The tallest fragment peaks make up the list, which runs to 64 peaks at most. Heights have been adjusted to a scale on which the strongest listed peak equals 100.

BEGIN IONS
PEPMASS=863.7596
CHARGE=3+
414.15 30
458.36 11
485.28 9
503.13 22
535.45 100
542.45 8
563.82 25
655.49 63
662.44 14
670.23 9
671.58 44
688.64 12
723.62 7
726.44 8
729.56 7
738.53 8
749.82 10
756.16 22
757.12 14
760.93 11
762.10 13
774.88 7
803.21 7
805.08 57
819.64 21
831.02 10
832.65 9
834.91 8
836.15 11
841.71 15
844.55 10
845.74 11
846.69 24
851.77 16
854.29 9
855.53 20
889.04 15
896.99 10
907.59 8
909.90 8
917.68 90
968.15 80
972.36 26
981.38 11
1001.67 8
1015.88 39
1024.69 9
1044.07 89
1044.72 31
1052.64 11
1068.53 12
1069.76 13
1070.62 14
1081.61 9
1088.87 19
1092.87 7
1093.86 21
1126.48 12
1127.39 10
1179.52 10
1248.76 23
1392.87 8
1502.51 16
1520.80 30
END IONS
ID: GSDGSVGPVGPAGPIGSAGPP[Oxidation]GFP[Oxidation]GAPGPK[Oxidation] - 80%; GSDGSVGPVGPAGPIGSAGP[Oxidation]PGFP[Oxidation]GAPGPK[Oxidation] - 10%
The site of the modification is ambiguous.
Species: Homo sapiens | Measured neutral mass: 2588.257 Da
Fragment matches, taking the likeliest candidate:
* 414.15 = y(4)
* 485.28 = y(5)
* 655.49 = y(7)
* 972.36 = y(10)
* 535.45 = y(11)^2+
* 1126.48 = y(12)
* 563.82 = y(12)^2+
* 671.58 = y(15)^2+
* 805.08 = y(18)^2+
* 889.04 = y(20)^2+
* 917.68 = y(21)^2+
* 1015.88 = y(23)^2+
* 1044.07 = y(24)^2+
* 1093.86 = y(25)^2+
* 503.13 = b(6)
* 756.16 = b(9)
* 981.38 = b(12)
* 1520.80 = b(19)
* 760.93 = b(19)^2+
* 968.15 = b(23)^2+
* 1024.69 = b(24)^2+
* 1088.87 = b(26)^2+
* 1179.52 = y(13)-H2O
* 662.44 = y(15)-H2O^2+
* 1127.39 = y(12) iso1

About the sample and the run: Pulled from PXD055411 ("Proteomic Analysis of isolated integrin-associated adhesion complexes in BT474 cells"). organism=Homo sapiens. The sample: strain: BT474; material: isolated integrin-associated adhesion complexes. The peptides were measured on LTQ FT. The fragment scans are low resolution (about ±0.5 m/z).